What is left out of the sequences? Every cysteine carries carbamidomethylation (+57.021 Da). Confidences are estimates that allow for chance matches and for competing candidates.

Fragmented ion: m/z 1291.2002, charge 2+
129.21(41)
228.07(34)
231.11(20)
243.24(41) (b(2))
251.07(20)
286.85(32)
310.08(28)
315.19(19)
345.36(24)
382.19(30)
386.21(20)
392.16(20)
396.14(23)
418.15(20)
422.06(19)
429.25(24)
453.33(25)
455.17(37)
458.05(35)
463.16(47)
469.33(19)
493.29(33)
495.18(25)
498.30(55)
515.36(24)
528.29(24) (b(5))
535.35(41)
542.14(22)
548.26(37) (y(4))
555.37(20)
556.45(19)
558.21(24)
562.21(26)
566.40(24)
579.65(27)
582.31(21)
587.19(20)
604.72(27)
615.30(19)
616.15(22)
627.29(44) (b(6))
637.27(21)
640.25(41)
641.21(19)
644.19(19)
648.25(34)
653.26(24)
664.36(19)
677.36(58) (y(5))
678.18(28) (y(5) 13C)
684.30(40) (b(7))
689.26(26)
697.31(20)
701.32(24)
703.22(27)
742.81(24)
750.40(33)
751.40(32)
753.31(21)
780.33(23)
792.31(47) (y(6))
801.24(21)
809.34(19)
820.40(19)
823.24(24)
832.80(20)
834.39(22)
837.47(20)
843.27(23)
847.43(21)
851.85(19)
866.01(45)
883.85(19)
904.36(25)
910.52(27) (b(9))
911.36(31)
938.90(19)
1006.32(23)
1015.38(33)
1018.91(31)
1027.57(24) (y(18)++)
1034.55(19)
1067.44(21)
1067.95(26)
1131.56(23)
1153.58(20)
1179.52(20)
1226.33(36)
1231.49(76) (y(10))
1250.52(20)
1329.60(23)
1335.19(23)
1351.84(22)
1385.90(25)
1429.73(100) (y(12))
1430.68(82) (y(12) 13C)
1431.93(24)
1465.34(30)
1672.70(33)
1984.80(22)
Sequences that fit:
1. LEGIDVGLINKPTLNVIDEEMLR	0.90
Elemental formula: C113H193N29O37S
Theoretical neutral mass: 2580.3833 Da
Precursor mass error: +1.0 ppm
Share of listed intensity explained: 22%
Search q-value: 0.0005
Taxon: Trichodesmium erythraeum
Measured neutral mass: 2580.386 Da
Order not shown by the fragments: L1-E2, G3-D5, N10-K11, P12-T13, L14-I17, E20-R23

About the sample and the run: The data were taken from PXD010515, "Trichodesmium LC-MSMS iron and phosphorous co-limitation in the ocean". The sample was taken from Trichodesmium erythraeum IMS101. The sample: strain: IMS101. Proteins were subjected to digestion with trypsin. Measurements were performed with Orbitrap Fusion as the instrument. The fragment scans are low resolution (about ±0.5 m/z).